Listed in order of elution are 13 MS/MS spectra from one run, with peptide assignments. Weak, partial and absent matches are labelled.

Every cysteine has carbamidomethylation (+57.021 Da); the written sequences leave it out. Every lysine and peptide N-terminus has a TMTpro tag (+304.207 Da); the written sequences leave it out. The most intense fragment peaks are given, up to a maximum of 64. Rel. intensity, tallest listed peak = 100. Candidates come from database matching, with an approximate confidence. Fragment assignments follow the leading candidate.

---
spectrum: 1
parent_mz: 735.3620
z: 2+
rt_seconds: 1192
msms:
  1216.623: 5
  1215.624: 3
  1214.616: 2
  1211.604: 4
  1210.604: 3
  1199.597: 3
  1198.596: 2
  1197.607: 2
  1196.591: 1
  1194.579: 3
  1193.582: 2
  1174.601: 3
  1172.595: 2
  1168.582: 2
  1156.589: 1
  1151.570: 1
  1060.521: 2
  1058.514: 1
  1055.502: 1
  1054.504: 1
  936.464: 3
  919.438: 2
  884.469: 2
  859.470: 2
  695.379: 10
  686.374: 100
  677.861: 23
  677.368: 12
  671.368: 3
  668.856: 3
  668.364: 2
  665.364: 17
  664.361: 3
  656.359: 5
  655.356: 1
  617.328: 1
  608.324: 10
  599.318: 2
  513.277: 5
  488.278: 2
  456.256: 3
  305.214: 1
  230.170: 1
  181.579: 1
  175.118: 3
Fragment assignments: 175.12 [y1] | 305.21 [cleaved tag] | 456.26 [y4] | 488.28 [b3-H3PO4] | 513.28 [y5] | 599.32 [b11-H3PO4++] | 686.37 [parent-H3PO4++] | 859.47 [b7-H3PO4] | 884.47 [y9] | 1197.61 [b11-H3PO4]
Best match: GGS(+79.97)GGTRGPPSR
Conf.: 90%
Runners-up: nothing close
Elemental formula: C50[13C]7H98N19[15N]2O22P; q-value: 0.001; Order taken from the database: G1-S3, G4-R7, P9-S11

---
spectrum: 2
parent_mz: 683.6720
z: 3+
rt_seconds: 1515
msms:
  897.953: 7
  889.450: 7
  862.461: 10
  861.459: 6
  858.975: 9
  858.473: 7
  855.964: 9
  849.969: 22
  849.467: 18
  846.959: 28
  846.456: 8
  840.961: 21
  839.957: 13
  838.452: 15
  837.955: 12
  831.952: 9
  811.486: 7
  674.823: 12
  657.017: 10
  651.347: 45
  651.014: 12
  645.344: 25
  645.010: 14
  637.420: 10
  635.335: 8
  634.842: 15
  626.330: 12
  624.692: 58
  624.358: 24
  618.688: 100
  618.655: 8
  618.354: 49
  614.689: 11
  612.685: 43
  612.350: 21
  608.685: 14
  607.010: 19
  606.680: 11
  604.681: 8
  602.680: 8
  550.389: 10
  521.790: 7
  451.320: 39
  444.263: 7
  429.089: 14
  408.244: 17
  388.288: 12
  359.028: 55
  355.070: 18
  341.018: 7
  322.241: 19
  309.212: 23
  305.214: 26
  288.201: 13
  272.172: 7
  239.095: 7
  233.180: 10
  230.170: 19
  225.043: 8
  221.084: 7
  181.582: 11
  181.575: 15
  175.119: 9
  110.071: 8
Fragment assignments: 305.21 [cleaved tag] | 309.21 [b2++] | 408.24 [b4-H3PO4++] | 451.32 [y1] | 550.39 [y2] | 637.42 [y3] | 651.01 [parent-H3PO4+++] | 811.49 [y5]
Best match: RRES(+79.97)ASS(+79.97)SSSVK
Conf.: 40%
Runners-up: RRES(+79.97)AS(+79.97)SSSSVK (30%); RRES(+79.97)ASSSS(+79.97)SVK (5%)

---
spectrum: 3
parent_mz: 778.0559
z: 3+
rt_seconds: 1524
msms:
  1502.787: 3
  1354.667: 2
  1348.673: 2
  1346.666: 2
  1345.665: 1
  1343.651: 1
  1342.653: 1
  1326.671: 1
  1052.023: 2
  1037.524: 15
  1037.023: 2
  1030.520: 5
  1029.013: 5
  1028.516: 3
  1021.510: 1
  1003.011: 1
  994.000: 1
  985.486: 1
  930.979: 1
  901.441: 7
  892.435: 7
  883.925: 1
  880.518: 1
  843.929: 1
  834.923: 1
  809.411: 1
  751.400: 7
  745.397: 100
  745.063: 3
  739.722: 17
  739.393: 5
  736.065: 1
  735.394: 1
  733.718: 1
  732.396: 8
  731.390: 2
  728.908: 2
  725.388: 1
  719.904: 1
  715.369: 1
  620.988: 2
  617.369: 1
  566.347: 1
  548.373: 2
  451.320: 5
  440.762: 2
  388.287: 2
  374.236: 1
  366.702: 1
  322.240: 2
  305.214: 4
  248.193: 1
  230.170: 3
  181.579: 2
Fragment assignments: 305.21 [cleaved tag] | 366.70 [b4-H3PO4++] | 440.76 [y5++] | 451.32 [y1] | 566.35 [y2] | 617.37 [b3-H3PO4] | 620.99 [y15+++] | 732.40 [b4-H3PO4] | 745.40 [parent-H3PO4+++] | 809.41 [y13++] | 834.92 [b14-H3PO4++] | 880.52 [y5] | 892.44 [b15-H3PO4++] | 930.98 [y15++] | 1354.67 [b11-H3PO4] | 1502.79 [y12]
Best match: S(+79.97)SRDGPGGPQEASRDK
Conf.: 80%
Runners-up: SS(+79.97)RDGPGGPQEASRDK (10%)
Protein: Serine/threonine-protein kinase PAK 4 (Pak4, Q8BTW9)

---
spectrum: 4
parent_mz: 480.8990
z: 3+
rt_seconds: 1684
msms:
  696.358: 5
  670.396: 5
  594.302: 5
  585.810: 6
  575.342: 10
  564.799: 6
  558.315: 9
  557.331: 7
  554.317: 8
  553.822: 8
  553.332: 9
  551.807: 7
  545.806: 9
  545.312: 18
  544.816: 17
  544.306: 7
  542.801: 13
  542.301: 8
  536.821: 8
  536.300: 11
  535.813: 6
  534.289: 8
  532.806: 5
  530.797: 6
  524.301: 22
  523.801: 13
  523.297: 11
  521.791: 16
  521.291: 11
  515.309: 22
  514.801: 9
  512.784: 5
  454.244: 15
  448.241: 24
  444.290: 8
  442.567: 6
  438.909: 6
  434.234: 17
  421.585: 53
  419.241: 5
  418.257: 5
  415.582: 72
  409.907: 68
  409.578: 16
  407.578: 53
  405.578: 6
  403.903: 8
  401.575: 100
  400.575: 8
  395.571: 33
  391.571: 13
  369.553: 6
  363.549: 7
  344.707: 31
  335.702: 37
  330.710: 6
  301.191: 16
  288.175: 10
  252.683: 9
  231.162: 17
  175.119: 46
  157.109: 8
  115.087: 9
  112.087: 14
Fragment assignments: 112.09 [imm R-NH3] | 157.11 [y1-H2O] | 175.12 [y1] | 231.16 [b1++] | 288.18 [y4++] | 301.19 [b3-H3PO4++] | 448.24 [parent-H3PO4+++] | 557.33 [y4-H2O] | 558.32 [y4-NH3] | 575.34 [y4]
Best match: RAS(+79.97)S(+79.97)PFRR
Conf.: 90%
Runners-up: nothing close
Elemental formula: C49[13C]7H96N18[15N]2O20P2; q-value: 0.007; Protein: Nucleolar and coiled-body phosphoprotein 1 (Nolc1, E9Q5C9); Order taken from the database: A2-S4, P5-R7

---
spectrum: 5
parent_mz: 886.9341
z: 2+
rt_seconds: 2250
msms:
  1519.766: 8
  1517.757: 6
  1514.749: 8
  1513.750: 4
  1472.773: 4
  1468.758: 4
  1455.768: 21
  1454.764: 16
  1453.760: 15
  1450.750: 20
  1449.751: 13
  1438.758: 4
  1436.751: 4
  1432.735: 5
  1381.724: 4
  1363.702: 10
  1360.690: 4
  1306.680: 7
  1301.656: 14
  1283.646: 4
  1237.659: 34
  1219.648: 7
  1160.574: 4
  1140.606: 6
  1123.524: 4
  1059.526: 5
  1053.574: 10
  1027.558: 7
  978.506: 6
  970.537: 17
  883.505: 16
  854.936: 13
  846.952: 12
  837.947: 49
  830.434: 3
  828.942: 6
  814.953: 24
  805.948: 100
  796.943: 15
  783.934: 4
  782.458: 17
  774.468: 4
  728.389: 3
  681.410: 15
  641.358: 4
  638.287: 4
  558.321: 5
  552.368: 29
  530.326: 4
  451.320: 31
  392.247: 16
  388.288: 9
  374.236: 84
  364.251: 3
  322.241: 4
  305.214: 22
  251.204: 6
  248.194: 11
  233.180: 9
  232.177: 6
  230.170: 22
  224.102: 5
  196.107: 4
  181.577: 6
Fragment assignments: 305.21 [cleaved tag] | 451.32 [y1] | 552.37 [y2] | 558.32 [b3-H3PO4] | 638.29 [b3-H2O] | 681.41 [y3] | 782.46 [y4] | 837.95 [parent-H3PO4++] | 854.94 [parent-CH4SO++] | 883.51 [y5] | 970.54 [y6] | 1053.57 [y7-CH4SO] | 1123.52 [b8-H3PO4] | 1140.61 [y8-CH4SO] | 1237.66 [y9-CH4SO] | 1283.65 [y9-H2O] | 1301.66 [y9]
Best match: S(+79.97)PSM(+15.99)STTETK
Conf.: 95%
Runners-up: nothing close
Elemental formula: C58[13C]14H124N13[15N]4O29PS; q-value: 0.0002; Protein: Calpastatin (Cast, P51125); Order taken from the database: P2-M4

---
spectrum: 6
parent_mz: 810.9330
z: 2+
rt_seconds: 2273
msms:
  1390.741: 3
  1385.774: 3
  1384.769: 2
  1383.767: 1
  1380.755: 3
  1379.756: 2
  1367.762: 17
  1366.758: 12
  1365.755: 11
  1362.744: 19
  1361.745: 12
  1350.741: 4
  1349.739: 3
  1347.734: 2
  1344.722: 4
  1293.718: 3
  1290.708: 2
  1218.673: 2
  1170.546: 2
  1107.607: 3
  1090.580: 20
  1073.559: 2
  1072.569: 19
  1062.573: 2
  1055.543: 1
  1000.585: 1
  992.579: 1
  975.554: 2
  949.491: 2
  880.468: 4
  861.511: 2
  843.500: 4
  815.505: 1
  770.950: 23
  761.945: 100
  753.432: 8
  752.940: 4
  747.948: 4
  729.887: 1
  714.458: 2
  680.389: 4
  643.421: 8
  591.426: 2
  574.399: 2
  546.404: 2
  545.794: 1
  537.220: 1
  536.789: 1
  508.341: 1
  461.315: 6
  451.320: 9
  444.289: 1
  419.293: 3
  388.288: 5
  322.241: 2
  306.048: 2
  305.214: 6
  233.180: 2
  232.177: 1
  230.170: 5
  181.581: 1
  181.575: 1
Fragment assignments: 305.21 [cleaved tag] | 451.32 [y1] | 461.32 [b1] | 536.79 [b8-H3PO4++] | 546.40 [a2] | 574.40 [b2] | 643.42 [b3-H3PO4] | 680.39 [y4] | 714.46 [b4-H3PO4] | 761.95 [parent-H3PO4++] | 843.50 [b5-H3PO4] | 880.47 [y6] | 949.49 [y7-H3PO4] | 1062.57 [y8-H3PO4] | 1072.57 [b8-H3PO4] | 1170.55 [b8]
Best match: RLS(+79.97)AEGGDK
Conf.: 99%
Runners-up: nothing close
Elemental formula: C53[13C]14H116N15[15N]4O24P; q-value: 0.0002; Protein: Zinc finger SWIM domain-containing protein 8 (Zswim8, Q3UHH1); Order taken from the database: A4-E5, G6-D8

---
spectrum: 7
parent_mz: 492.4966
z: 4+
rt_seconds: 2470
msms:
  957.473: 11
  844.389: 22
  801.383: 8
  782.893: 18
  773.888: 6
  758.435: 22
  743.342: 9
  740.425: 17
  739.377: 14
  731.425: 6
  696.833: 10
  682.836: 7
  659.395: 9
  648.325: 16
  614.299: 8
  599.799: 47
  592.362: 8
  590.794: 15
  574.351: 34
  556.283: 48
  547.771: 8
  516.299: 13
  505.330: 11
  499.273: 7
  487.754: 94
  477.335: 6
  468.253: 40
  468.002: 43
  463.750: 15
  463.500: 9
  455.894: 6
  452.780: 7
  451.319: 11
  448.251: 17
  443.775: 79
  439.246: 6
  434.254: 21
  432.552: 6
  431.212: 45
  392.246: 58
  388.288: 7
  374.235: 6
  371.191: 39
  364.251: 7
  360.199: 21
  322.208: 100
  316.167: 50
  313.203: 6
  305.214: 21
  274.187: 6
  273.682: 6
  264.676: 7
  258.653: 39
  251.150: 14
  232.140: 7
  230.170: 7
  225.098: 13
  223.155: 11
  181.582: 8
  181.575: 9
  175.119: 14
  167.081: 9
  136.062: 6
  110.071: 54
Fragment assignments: 110.07 [imm H] | 175.12 [y1] | 223.16 [internal-HL-CO] | 225.10 [internal-SH] | 232.14 [y2] | 251.15 [internal-HL] | 258.65 [y4++] | 305.21 [cleaved tag] | 316.17 [y5++] | 360.20 [y3] | 364.25 [a1] | 371.19 [y9+++] | 392.25 [b1] | 431.21 [y7++] | 432.55 [y11+++] | 448.25 [b6-H3PO4++] | 468.00 [parent-H3PO4++++] | 468.25 [parent-H3PO4++++ isotope] | 477.34 [a2] | 487.75 [y8++] | 499.27 [y4-NH3] | 505.33 [b2] | 516.30 [y4] | 547.77 [y9-NH3++] | 556.28 [y9++] | 574.35 [b3-H3PO4] | 590.79 [y10-H2O++] | 599.80 [y10++] | 614.30 [y5-NH3] | 648.33 [y11++] | 682.84 [y12-H3PO4++] | 739.38 [y13-H3PO4++] | 743.34 [y6-NH3] | 758.44 [b5-H3PO4] | 844.39 [y7-NH3] | 957.47 [y8-NH3]
Best match: SLS(+79.97)PSHLTEDRQGR
Conf.: 90%
Runners-up: SLSPS(+79.97)HLTEDRQGR (10%)
Elemental formula: C72[13C]7H133N24[15N]2O30P; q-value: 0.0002; Protein: Zinc finger CCCH domain-containing protein 13 (Zc3h13, E9Q784); Order taken from the database: T8-E9

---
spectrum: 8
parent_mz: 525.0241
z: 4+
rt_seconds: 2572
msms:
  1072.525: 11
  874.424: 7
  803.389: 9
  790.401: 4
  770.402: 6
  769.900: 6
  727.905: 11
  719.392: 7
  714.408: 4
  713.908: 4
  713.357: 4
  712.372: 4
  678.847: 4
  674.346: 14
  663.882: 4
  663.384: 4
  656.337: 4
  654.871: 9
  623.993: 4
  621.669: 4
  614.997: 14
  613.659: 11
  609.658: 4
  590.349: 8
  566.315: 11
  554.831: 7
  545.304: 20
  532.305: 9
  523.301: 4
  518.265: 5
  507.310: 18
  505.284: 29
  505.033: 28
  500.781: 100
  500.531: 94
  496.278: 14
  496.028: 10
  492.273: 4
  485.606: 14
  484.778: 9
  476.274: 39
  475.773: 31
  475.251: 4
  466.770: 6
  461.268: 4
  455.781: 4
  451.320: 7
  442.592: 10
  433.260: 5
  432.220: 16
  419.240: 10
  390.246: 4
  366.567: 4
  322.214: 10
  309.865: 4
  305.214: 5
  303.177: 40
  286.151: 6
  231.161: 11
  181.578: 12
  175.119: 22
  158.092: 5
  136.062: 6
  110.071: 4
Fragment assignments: 158.09 [y1-NH3] | 175.12 [y1] | 231.16 [b1++] | 286.15 [y2-NH3] | 303.18 [y2] | 305.21 [cleaved tag] | 322.21 [b3-H3PO4++] | 432.22 [y3] | 475.25 [b9+++] | 500.53 [parent-H3PO4++++] | 500.78 [parent-H3PO4++++ isotope] | 518.27 [b10+++] | 545.30 [y4] | 656.34 [y5-H2O] | 663.38 [b9-H3PO4++] | 663.88 [b9-H3PO4++ isotope] | 674.35 [y5] | 678.85 [y11++] | 712.37 [b9++] | 713.36 [y12-H3PO4++] | 727.91 [b10-H3PO4++] | 769.90 [y13-H3PO4++] | 770.40 [y13-H3PO4++ isotope] | 803.39 [y6] | 874.42 [y7] | 1072.53 [y9]
Best match: RLS(+79.97)QRPTAEELEQR
Conf.: 99%
Runners-up: nothing close
Elemental formula: C78[13C]7H147N26[15N]2O31P; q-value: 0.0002; Order taken from the database: L2-S3, Q4-R5, P6-T7

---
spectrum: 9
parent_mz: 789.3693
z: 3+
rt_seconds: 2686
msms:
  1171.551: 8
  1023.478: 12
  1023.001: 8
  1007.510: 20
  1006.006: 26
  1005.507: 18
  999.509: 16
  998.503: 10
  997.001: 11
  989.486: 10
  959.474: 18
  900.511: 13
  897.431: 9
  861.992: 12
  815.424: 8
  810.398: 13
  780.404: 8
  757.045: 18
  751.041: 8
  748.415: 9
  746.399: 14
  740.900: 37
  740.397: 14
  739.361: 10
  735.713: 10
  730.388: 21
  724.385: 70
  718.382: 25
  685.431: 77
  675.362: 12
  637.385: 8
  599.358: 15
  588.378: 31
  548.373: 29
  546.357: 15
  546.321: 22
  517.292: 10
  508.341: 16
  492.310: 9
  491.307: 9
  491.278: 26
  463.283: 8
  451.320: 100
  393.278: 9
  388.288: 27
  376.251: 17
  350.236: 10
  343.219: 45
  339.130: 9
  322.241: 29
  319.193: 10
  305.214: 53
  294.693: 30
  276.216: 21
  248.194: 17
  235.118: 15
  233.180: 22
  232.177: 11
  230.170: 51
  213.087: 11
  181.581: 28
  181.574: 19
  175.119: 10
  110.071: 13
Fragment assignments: 110.07 [imm H] | 294.69 [y2++] | 305.21 [cleaved tag] | 343.22 [y3++] | 376.25 [b1] | 451.32 [y1] | 463.28 [a2] | 491.28 [b2] | 517.29 [y6++] | 588.38 [y2] | 675.36 [b4-CH4SO] | 685.43 [y3] | 739.36 [b4] | 746.40 [b5-CH4SO] | 810.40 [b5] | 897.43 [b6] | 1023.48 [b8-H3PO4]
Best match: ADM(+15.99)TASGS(+79.97)PDYGQPHK
Conf.: 90%
Runners-up: ADM(+15.99)TASGSPDY(+79.97)GQPHK (5%)
Elemental formula: C85[13C]14H155N22[15N]4O36PS; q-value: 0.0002; Protein: Friend leukemia integration 1 transcription factor (Fli1, P26323); Order taken from the database: M3-T4, G7-D10, Y11-Q13

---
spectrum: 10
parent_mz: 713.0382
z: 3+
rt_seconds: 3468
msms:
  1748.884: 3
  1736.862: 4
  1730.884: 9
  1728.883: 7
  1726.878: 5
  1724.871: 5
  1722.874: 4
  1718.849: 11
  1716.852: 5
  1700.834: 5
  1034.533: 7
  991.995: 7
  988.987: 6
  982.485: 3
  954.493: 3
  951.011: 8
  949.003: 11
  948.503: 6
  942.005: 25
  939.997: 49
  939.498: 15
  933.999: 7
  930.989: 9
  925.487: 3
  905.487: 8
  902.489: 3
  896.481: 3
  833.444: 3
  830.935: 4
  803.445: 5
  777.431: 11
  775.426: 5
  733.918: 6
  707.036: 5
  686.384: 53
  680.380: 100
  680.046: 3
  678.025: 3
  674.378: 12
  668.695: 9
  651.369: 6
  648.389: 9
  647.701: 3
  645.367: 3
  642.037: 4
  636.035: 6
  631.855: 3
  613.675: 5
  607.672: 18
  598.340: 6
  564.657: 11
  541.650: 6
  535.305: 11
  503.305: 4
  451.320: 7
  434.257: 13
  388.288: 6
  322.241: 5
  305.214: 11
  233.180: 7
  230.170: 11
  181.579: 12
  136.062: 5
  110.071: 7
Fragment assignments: 305.21 [cleaved tag] | 434.26 [b1] | 503.31 [y6-H3PO4++] | 535.31 [b2] | 631.86 [y8-H3PO4++] | 648.39 [b3] | 680.38 [parent-H3PO4+++] | 707.04 [parent-H2O+++] | 733.92 [b7++] | 777.43 [b4] | 905.49 [b5] | 1034.53 [b6]
Best match: ETIEQEKRS(+79.97)EIS
Conf.: 95%
Runners-up: ETIEQEKRSEIS(+79.97) (5%)
Elemental formula: C75[13C]14H152N19[15N]4O34P; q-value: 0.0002; Protein: Thymosin beta-10 (Tmsb10, Q6ZWY8); Order taken from the database: R8-S12

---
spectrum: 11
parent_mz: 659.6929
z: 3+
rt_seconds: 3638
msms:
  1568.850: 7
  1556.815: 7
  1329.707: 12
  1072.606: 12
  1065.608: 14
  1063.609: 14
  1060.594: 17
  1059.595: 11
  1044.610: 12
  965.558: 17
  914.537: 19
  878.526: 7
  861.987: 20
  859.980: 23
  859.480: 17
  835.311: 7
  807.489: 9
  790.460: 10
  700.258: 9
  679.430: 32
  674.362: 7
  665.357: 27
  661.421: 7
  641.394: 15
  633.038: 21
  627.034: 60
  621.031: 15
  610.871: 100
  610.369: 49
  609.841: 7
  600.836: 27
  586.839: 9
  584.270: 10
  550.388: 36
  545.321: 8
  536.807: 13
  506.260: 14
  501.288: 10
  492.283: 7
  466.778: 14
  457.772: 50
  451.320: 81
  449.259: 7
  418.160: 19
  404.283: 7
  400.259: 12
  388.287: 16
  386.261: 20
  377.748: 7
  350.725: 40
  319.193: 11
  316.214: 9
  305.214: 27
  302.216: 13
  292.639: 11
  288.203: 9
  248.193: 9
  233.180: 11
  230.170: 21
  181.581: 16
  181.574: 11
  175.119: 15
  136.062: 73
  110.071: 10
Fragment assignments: 305.21 [cleaved tag] | 316.21 [b3++] | 350.73 [b4-H3PO4++] | 400.26 [b5-H3PO4++] | 451.32 [y1] | 457.77 [b6-H3PO4++] | 501.29 [b7-H3PO4++] | 506.26 [y11+++] | 536.81 [b8-H3PO4++] | 550.39 [y2] | 600.84 [b9-H3PO4++] | 627.03 [parent-H3PO4+++] | 661.42 [y3-H2O] | 665.36 [b10-H3PO4++] | 679.43 [y3] | 790.46 [y4-NH3] | 807.49 [y4] | 878.53 [y5] | 914.54 [b6-H3PO4] | 965.56 [y6] | 1072.61 [b8-H3PO4] | 1329.71 [b10-H3PO4]
Best match: RGLS(+79.97)VDSAQEVK
Conf.: 99%
Runners-up: nothing close
Elemental formula: C69[13C]14H144N19[15N]4O29P; Protein: Transformation/transcription domain-associated protein (Trrap, Q80YV3); Order taken from the database: G2-L3, S4-D6

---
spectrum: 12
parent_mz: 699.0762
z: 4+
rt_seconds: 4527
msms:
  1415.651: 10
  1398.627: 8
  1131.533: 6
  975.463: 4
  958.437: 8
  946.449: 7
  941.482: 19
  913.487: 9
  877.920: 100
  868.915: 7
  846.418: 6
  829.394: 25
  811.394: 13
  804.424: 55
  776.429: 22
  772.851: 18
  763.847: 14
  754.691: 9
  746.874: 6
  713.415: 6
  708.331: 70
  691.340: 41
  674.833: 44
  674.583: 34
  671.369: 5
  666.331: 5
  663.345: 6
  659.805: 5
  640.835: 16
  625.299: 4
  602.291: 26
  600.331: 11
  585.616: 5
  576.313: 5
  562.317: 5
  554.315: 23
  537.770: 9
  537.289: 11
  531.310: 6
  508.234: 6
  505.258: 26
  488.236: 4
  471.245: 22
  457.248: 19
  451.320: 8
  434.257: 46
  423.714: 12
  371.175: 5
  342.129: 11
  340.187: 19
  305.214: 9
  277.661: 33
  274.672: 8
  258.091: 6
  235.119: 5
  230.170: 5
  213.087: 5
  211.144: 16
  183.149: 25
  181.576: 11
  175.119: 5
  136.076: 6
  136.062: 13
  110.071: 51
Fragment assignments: 110.07 [imm H] | 136.08 [imm Y] | 175.12 [y1] | 183.15 [internal-PL-CO] | 211.14 [internal-PL] | 213.09 [internal-PD] | 235.12 [internal-HP] | 258.09 [internal-PC] | 277.66 [y5-H3PO4++] | 305.21 [cleaved tag] | 340.19 [internal-PLE] | 342.13 [internal-EPD] | 371.18 [internal-PCL] | 423.71 [y7-H3PO4++] | 434.26 [b1] | 471.25 [b5++] | 488.24 [y8-H3PO4++] | 508.23 [internal-PCLH] | 531.31 [b2] | 537.77 [y9-H3PO4++] | 554.32 [y5-H3PO4] | 576.31 [b7++] | 602.29 [y10-H3PO4++] | 640.84 [b8++] | 659.81 [y11-H3PO4++] | 663.35 [a3] | 674.58 [parent-H3PO4++++] | 674.83 [parent-H3PO4++++ isotope] | 691.34 [b3] | 708.33 [y12-H3PO4++] | 746.87 [b10++] | 772.85 [y13-H3PO4++] | 776.43 [a4] | 804.42 [b4] | 811.39 [b11++] | 829.39 [y14-H3PO4++] | 846.42 [y7-H3PO4] | 877.92 [y15-H3PO4++] | 913.49 [a5] | 941.48 [b5] | 946.45 [y16-H3PO4++] | 975.46 [y8-H3PO4] | 1131.53 [y19-H3PO4++] | 1415.65 [y12-H3PO4]
Best match: EPCLHPLEPDEVEYEPRGS(+79.97)R
Conf.: 99%
Runners-up: nothing close
Elemental formula: C111[13C]7H183N30[15N]2O42PS; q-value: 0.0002; Protein: Leucyl-cystinyl aminopeptidase (Lnpep, Q8C129); Order taken from the database: P6-L7, P9-D10, V12-S19

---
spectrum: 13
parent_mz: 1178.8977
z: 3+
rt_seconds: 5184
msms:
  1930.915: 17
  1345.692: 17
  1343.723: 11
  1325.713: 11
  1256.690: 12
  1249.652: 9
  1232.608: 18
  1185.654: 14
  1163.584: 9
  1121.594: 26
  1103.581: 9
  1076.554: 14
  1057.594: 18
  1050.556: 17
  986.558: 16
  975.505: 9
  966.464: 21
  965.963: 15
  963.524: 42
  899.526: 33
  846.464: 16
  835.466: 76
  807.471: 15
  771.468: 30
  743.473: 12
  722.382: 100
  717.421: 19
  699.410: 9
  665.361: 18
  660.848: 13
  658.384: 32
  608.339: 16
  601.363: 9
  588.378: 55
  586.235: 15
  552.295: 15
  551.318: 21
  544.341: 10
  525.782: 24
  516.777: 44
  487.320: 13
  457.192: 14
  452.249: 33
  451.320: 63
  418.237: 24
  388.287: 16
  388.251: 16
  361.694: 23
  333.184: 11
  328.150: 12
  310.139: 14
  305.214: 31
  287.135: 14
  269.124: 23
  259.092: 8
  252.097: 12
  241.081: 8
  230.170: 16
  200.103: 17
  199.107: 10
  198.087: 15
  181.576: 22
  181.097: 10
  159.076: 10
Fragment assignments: 159.08 [internal-SA] | 181.10 [internal-PT-H2O] | 199.11 [internal-PT] | 200.10 [internal-AQ] | 241.08 [internal-EE-H2O] | 259.09 [internal-EE] | 269.12 [internal-QSA-H2O] | 287.14 [internal-QSA] | 305.21 [cleaved tag] | 310.14 [internal-PTE-H2O] | 328.15 [internal-PTE] | 451.32 [y1] | 452.25 [b1] | 457.19 [internal-PTEE] | 487.32 [b2-CH4SO] | 544.34 [b3-CH4SO] | 551.32 [b2] | 586.24 [internal-PTEEE] | 588.38 [y2] | 601.36 [b4-CH4SO] | 608.34 [b3] | 658.38 [b5-CH4SO] | 665.36 [b4] | 699.41 [y3-H2O] | 717.42 [y3] | 722.38 [b5] | 771.47 [b6-CH4SO] | 807.47 [a6] | 835.47 [b6] | 846.46 [y4] | 899.53 [b7-CH4SO] | 963.52 [b7] | 965.96 [y14-H3PO4++] | 966.46 [y14-H3PO4++ isotope] | 975.51 [y5] | 986.56 [b8-CH4SO] | 1050.56 [b8] | 1057.59 [b9-CH4SO] | 1076.55 [y6] | 1103.58 [b9-H2O] | 1121.59 [b9] | 1163.58 [y7] | 1185.65 [b10-CH4SO] | 1249.65 [b10] | 1256.69 [b11-CH4SO] | 1343.72 [b12-CH4SO] | 1345.69 [y9-H3PO4] | 1930.92 [y14-H3PO4]
Best match: M(+15.99)VGGGLQSAQASVPTEEELS(+79.97)STEEEHK
Conf.: 90%
Runners-up: M(+15.99)VGGGLQSAQASVPTEEELSS(+79.97)TEEEHK (5%)
Elemental formula: C132[13C]14H239N34[15N]4O58PS; Protein: Tyrosine-protein phosphatase non-receptor type 1 (Ptpn1, P35821); Order taken from the database: A11-S20

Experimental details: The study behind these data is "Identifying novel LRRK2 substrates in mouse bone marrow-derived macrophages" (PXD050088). Organism(s): Mus musculus. Sample conditions: material: bone marrow-derived macrophages. Enzyme: trypsin. Instrument: Orbitrap Eclipse, HCD.